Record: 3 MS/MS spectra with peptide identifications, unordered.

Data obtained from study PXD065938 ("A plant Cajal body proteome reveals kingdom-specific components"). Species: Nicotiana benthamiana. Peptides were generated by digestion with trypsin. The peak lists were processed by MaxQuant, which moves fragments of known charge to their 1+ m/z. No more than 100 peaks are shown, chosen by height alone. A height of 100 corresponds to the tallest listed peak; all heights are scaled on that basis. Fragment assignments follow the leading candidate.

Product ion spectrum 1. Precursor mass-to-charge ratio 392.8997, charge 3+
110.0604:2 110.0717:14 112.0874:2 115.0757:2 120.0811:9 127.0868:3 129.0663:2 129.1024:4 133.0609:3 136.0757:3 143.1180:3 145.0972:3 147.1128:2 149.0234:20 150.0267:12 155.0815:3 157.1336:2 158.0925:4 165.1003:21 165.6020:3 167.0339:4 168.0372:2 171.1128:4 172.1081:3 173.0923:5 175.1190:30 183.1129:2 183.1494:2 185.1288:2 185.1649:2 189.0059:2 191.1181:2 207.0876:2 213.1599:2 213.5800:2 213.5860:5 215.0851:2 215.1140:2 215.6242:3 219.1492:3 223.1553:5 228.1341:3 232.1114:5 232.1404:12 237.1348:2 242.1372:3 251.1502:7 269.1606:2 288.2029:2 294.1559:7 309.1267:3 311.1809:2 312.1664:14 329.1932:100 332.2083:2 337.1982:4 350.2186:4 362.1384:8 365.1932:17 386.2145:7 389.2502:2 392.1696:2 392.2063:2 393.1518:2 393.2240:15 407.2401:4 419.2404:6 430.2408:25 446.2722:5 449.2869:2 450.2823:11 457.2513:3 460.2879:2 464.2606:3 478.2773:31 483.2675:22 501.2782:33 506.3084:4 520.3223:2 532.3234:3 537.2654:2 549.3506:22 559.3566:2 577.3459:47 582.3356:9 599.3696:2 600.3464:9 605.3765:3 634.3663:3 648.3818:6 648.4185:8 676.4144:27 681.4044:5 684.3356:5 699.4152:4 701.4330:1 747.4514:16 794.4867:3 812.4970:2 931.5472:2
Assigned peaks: y1+ (175.12), y2+ (232.14), y3+ (329.19), y3++ (165.10), y4+ (430.24), y4++ (215.62), y5+ (501.28), y6+ (600.35), y7+ (699.42), y8+ (812.50), b2+ (129.07), b3+ (228.13), b4+ (365.19), b5+ (478.28), b6+ (577.35), b7+ (676.41), b8+ (747.45), y1-NH3+ (158.09), y2-NH3+ (215.11), y3-H2O+ (311.18), y3-NH3+ (312.17), y5-H2O+ (483.27), y5-H2O++ (242.14), y6-H2O+ (582.34), y7-H2O+ (681.40), y8-H2O+ (794.49), y9-H2O+ (931.55), a4+ (337.20), a5+ (450.28), a6+ (549.35), a7+ (648.42), int(PG-CO) (127.09), int(VA-CO) (143.12), int(AT-CO) (145.10), int(PG) (155.08), int(VA) (171.11), int(AT) (173.09), int(IV-CO) (185.16), int(IV) (213.16), int(HI-CO) (223.16), int(VH) (237.13), int(HI) (251.15), int(GVH) (294.16), int(VHI) (350.22), int(GVHI) (407.24), int(VHIV) (449.29), immonium H (110.07), immonium R-NH3 (112.09), y3++ isotope (165.60)
Ranking:
1. AGVHIVVATPGR	firm, 99%
Elemental formula: C52H89N17O14
Calculated mass: 1175.6775 Da
Precursor mass error: -0.2 ppm
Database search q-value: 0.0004
Precursor neutral mass: 1175.677 Da

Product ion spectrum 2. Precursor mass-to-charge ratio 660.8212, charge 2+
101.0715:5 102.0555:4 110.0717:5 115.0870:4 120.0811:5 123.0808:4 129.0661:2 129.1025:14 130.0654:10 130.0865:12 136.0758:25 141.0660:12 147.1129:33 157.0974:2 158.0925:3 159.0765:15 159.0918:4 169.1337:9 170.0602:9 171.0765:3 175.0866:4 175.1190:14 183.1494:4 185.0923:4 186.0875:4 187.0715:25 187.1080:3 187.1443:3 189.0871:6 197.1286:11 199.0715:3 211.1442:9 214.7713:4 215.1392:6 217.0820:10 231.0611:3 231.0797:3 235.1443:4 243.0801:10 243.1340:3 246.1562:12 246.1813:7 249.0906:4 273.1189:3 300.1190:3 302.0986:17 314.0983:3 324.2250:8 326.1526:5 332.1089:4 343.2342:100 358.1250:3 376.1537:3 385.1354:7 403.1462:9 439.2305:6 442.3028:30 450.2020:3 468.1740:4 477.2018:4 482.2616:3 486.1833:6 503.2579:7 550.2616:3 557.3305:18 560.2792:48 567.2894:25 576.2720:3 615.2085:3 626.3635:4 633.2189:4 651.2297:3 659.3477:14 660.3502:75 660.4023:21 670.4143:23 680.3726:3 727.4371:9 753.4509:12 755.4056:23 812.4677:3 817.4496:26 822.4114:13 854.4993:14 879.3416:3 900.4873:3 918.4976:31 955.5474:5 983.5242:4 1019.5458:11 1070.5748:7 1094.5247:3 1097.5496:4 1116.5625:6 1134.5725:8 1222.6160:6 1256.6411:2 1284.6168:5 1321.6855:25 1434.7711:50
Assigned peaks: y1+ (147.11), y2+ (246.18), y3+ (343.23), y4+ (442.30), y5+ (557.33), y6+ (670.41), y7+ (817.45), y8+ (918.50), y9+ (1019.55), y10+ (1134.57), b2+ (187.07), b3+ (302.10), b4+ (403.15), b6+ (651.23), b8+ (879.34), y1-H2O+ (129.10), y1-NH3+ (130.09), y7-CH4SO+ (753.45), y8-CH4SO+ (854.50), y8-H2O+ (900.49), y9-CH4SO+ (955.55), y10-CH4SO+ (1070.57), y10-H2O+ (1116.56), b4-H2O+ (385.14), b5-H2O+ (486.18), b6-H2O+ (633.22), a2+ (159.08), int(VP-CO) (169.13), int(DT-CO) (189.09), int(VP) (197.13), int(DT-H2O) (199.07), int(DT) (217.08), int(DD) (231.06), int(TM[Oxidation]-H2O) (231.08), int(TM[Oxidation]) (249.09), int(DDT-H2O) (314.10), int(DDT) (332.11), int(M[Oxidation]LD) (376.15), int(TM[Oxidation]LD) (477.20)
Ranking:
1. ADDTTM[Oxidation]LDVPVK	firm, 99%
Elemental formula: C55H93N13O22S
Calculated mass: 1319.6279 Da
Precursor mass error: -0.0 ppm
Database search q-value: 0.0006
Precursor neutral mass: 1319.628 Da

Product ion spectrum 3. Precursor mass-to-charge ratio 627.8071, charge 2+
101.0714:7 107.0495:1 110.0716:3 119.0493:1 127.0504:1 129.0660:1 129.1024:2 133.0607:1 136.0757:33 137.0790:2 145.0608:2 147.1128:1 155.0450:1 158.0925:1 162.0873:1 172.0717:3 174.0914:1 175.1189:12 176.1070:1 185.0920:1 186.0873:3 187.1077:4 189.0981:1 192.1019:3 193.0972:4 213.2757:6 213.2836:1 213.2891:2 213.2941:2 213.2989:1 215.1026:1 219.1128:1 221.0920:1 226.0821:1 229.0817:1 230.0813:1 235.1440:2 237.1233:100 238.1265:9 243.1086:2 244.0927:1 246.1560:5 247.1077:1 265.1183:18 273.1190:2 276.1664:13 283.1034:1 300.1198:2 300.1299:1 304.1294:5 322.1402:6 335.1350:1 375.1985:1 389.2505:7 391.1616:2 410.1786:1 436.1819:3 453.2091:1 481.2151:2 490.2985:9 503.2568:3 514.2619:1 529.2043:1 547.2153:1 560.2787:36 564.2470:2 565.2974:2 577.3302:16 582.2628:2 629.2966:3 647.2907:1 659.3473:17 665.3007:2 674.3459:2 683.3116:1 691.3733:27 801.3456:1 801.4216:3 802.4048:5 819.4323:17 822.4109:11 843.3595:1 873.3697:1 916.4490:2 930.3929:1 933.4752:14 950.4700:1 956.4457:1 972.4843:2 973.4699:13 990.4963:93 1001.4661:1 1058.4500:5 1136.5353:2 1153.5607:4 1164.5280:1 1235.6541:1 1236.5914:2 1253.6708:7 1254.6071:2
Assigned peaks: y1+ (175.12), y2+ (276.17), y3+ (389.25), y4+ (490.30), y5+ (577.33), y6+ (691.37), y7+ (819.43), y8+ (933.48), y9+ (990.50), y10+ (1153.56), b2+ (265.12), b3+ (322.14), b4+ (436.18), b5+ (564.25), y1-NH3+ (158.09), y6-NH3+ (674.35), y7-H2O+ (801.42), y7-NH3+ (802.40), y8-NH3+ (916.45), y9-H2O+ (972.48), y9-NH3+ (973.47), y10-NH3+ (1136.54), b2-H2O+ (247.11), b3-H2O+ (304.13), b5-NH3+ (547.22), a2+ (237.12), precursor+ (1254.61), int(GN) (172.07), int(YG-CO) (193.10), int(YG) (221.09), int(NQ) (243.11), int(GNQ) (300.13), int(YGN) (335.14), immonium Q (101.07), immonium Y (136.08), immonium Y isotope (137.08), a2+ isotope (238.13)
Ranking:
1. TYGNQNSTITR	firm, 99%
Elemental formula: C51H83N17O20
Calculated mass: 1253.6000 Da
Precursor mass error: -0.3 ppm
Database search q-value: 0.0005
Precursor neutral mass: 1253.600 Da